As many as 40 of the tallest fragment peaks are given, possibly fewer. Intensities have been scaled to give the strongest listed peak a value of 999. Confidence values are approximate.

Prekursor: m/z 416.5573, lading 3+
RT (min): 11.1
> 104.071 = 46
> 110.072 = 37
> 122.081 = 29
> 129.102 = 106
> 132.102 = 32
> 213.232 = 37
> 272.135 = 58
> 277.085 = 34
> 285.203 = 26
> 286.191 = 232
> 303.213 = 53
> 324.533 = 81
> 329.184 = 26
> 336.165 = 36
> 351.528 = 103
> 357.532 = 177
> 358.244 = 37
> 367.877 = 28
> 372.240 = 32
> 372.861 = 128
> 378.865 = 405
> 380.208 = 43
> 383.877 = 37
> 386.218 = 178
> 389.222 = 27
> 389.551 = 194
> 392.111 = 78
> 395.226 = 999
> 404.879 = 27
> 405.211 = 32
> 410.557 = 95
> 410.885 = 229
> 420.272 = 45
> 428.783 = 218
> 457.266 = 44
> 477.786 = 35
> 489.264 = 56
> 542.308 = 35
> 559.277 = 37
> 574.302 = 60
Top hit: M(ox)EDRRQRKL
Match probability: 0.75
Fragment annotation: y1 = 132.10, y6²⁺ = 428.78, y6³⁺ = 286.19, y7³⁺ = 324.53, b2 = 277.09, b3 = 392.11, y6-NH3²⁺ = 420.27, y7-NH3²⁺ = 477.79, y8-NH3²⁺ = 542.31, precursor-CH4SO³⁺ = 395.23, precursor-H2O³⁺ = 410.56, precursor-NH3³⁺ = 410.89

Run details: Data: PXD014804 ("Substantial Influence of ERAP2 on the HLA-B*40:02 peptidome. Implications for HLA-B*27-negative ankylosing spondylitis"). The biological source of the sample is Homo sapiens. The sample: strain: HMy2.C1R transfected with HLA-B*40:02; material: B lymphoblastoid cells; extract: HLA class I-bound peptides (W6/32 immunoaffinity, acid elution). Protease treatment was omitted before the peptides were measured. Spectra from Q Exactive, fragmentation method HCD.